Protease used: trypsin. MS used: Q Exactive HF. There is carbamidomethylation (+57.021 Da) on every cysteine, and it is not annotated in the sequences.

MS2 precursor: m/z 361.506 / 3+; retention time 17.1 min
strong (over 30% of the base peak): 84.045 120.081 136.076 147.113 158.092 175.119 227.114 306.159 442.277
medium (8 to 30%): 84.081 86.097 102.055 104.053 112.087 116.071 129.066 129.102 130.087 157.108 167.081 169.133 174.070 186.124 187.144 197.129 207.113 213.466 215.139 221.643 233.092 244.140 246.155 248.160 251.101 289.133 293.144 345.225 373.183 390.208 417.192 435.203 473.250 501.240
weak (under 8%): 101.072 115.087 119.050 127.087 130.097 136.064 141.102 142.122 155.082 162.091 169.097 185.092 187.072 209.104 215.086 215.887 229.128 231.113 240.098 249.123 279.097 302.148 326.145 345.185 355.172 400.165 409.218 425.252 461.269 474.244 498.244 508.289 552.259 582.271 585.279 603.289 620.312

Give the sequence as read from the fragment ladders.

The precursor ion (m/z 361.506, charge 3+) has a neutral mass of 1081.496 Da.

With water plus a proton (19.018) as the starting point, the y ladder from the C-terminus reads:
y1 175.119: +156.101 = R
y2 306.159: +131.040 = M
y3 435.203: +129.044 = E
y4 582.271: +147.068 = F
What is left from the last y ion to MH+: 500.23 = unidentified residues

Reading from the N-terminal end, the b series starts at a proton (1.007):
b2 244.140: +243.133 = a gap that could be D + K, or R + S
b3 373.183: +129.043 = E
b4 501.240: +128.057 = Q

What the steps support is [gap 243.133]EQFEMR; they leave the rest open.

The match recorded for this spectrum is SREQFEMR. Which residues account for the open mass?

The gap of 243.133 is SR, calculated 243.133.
The peptide's calculated mass is 1081.497 Da.

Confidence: 0.99
Fragment ions:
  175.119 y1 +R
  306.159 y2 +M
  435.203 y3 +E
  582.271 y4 +F
  498.244 y7^2+ +REQ
  244.140 b2 +SR
  373.183 b3 +E
  501.240 b4 +Q
  157.108 y1-H2O
  158.092 y1-NH3
  289.133 y2-NH3
  417.192 y3-H2O
  227.114 b2-NH3
  355.172 b3-H2O
  345.185 a3
  473.250 a4
  84.045 E-H2O immonium
  101.072 Q immonium
  102.055 E immonium
  104.053 M immonium
  112.087 R-NH3 immonium
  120.081 F immonium